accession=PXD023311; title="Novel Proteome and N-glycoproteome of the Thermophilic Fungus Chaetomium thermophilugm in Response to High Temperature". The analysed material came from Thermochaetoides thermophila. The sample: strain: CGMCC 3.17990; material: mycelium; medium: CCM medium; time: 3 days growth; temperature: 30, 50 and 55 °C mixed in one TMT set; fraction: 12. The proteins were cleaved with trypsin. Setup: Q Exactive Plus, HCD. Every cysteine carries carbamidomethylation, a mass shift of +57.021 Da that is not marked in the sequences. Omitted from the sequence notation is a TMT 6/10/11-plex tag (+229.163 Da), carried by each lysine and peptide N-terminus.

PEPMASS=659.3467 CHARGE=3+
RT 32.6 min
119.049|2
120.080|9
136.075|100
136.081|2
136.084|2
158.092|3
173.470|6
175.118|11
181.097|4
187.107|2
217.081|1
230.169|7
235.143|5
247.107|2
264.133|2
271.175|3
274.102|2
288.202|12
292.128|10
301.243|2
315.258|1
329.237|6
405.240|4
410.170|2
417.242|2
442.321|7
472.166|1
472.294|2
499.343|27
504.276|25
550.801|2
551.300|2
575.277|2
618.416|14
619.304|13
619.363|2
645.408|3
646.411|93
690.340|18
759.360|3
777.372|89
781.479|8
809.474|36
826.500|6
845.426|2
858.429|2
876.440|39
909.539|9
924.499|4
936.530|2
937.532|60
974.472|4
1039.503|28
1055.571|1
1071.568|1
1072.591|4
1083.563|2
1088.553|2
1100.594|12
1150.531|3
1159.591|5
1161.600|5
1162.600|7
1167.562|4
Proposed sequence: VLGFYQYVSADSELR
Estimated confidence: 0.99
Molecular formula: C88[13C]4H139N20[15N]O27 | Monoisotopic mass: 1975.0254 Da | Mass error: -3.6 ppm | Intensity explained: 89% | Cleavages seen: 14 of 14 | Precursor neutral mass: 1975.018 Da
Assignments: 120.080 [imm. F], 136.075 [imm. Y], 158.092 [y1-NH3], 175.118 [y1], 187.107 [int(VS)], 217.081 [int(SE)], 230.169 [whole tag], 264.133 [int(YQ-CO)], 271.175 [y2-NH3], 274.102 [int(SAD)], 288.202 [y2], 292.128 [int(YQ)], 301.243 [a1], 329.237 [b1], 417.242 [y3], 442.321 [b2], 499.343 [b3], 504.276 [y4], 575.277 [y10-H2O²⁺], 618.416 [a4], 619.304 [y5], 646.411 [b4], 690.340 [y6], 759.360 [y7-H2O], 777.372 [y7], 781.479 [a5], 809.474 [b5], 858.429 [y8-H2O], 876.440 [y8], 909.539 [a6], 937.532 [b6], 1039.503 [y9], 1083.563 [b7-NH3], 1100.594 [b7], 1150.531 [y10-NH3], 1167.562 [y10]
Likely interfering peptide: IEFFTGFAR/2 at m/z 658.86, with 472.294 [b2], 619.363 [b3], 845.426 [y7], 924.499 [b6], 974.472 [y8], 1071.568 [b7]